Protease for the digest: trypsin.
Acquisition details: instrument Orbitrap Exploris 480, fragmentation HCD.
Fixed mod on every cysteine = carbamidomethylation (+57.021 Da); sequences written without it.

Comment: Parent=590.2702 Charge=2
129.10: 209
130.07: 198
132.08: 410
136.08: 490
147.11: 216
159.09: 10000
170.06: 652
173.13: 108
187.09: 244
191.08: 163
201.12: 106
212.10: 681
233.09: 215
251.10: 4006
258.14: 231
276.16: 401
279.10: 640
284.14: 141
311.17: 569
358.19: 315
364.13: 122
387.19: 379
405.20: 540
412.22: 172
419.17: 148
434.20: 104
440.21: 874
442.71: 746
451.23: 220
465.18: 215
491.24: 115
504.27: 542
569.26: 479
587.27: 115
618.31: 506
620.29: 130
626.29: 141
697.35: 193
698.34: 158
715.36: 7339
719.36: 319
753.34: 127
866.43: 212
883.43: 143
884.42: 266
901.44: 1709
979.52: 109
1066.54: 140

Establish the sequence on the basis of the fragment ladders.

The precursor ion at m/z 590.2702 carries charge 2+, so its neutral mass is 1178.526 Da.

y series, read from the C-terminus, starting from water plus a proton (19.018):
y1 147.11: +128.09 = K
y2 276.16: +129.05 = E
y3 405.20: +129.04 = E
y4 504.27: +99.07 = V
y5 618.31: +114.04 = N
y6 715.36: +97.05 = P
y7 901.44: +186.08 = W
Between the last y ion and the whole peptide (MH+): 278.09 = a gap that may be D + Y, or F + M, or M + M(+15.99) (this step gives no order)

b series | from N-terminus | start H+ (1.007):
b2 279.10: +278.09 = a gap that may be D + Y, or F + M, or M + M(+15.99) (this step gives no order)
b3 465.18: +186.08 = W

What the steps support is <gap 278.09>WPNVEEK; they leave the rest open.

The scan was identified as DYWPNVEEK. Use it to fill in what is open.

DY accounts for the 278.09 gap (calc. 278.090).
Its calculated mass is 1178.524 Da, and the precursor gives 1178.526.

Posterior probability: 0.99
Labelled peaks:
- y1, 147.11
- y2, 276.16
- y3, 405.20
- y4, 504.27
- y5, 618.31
- y6, 715.36
- y6++, 358.19
- y7, 901.44
- y7++, 451.23
- b2, 279.10
- b3, 465.18
- y1-H2O, 129.10
- y2-H2O, 258.14
- y3-H2O, 387.19
- y6-H2O, 697.35
- y6-NH3, 698.34
- y7-H2O, 883.43
- y7-NH3, 884.42
- y7-NH3++, 442.71
- a2, 251.10
- internal PN, 212.10
- internal WP, 284.14
- internal PNV, 311.17
- internal PNVE, 440.21
- internal PNVEE, 569.26
- Imm-Y, 136.08
- Imm-W, 159.09